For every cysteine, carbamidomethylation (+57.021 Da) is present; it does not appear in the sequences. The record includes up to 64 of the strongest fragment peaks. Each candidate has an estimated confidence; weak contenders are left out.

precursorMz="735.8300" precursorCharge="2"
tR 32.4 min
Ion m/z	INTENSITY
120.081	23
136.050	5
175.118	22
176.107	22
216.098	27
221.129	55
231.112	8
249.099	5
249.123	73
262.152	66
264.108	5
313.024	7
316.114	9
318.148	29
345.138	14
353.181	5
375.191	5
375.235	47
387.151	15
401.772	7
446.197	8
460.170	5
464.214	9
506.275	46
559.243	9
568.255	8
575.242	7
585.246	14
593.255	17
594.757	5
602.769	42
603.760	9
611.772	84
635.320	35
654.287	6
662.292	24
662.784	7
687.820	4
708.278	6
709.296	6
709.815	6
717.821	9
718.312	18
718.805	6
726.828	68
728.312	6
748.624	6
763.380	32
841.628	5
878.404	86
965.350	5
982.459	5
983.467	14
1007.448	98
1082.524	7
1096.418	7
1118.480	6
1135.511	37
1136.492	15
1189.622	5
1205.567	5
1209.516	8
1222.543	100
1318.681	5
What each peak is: 1222.54 -> y10, 1007.45 -> y8, 878.40 -> y7, 611.77 -> y10++, 249.12 -> b2, 726.83 -> parent-H2O++, 262.15 -> y2, 221.13 -> a2, 375.24 -> y3, 506.28 -> y4, 602.77 -> y10-H2O++, 1135.51 -> y9, 635.32 -> y5, 763.38 -> y6, 318.15 -> b3-H2O, 216.10 -> internal SQ, 662.29 -> y11++, 120.08 -> immonium F, 175.12 -> y1, 593.26 -> b5, 345.14 -> internal SQE, 559.24 -> y9-H2O++, 464.21 -> b4, 1209.52 -> b10, 446.20 -> b4-H2O, 231.11 -> b2-H2O, 568.26 -> y9++, 575.24 -> b5-H2O, 1096.42 -> b9, 708.28 -> b6, 1118.48 -> y9-NH3, 460.17 -> internal SQED
Proposed peptide: FTSQEDQEMLSR (very high, 99%)
Elemental formula: C60H95N17O24S
Monoisotopic mass: 1469.6457 Da
Precursor mass error: -0.1 ppm
Matched intensity: 82%
Bond coverage: 11 of 11
From protein: DNA replication licensing factor MCM5 (MCM5, P33992)
Measured neutral mass: 1469.645 Da
Stretches of unproven order: none

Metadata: Origin (species): Homo sapiens. MS/MS fragmentation: HCD.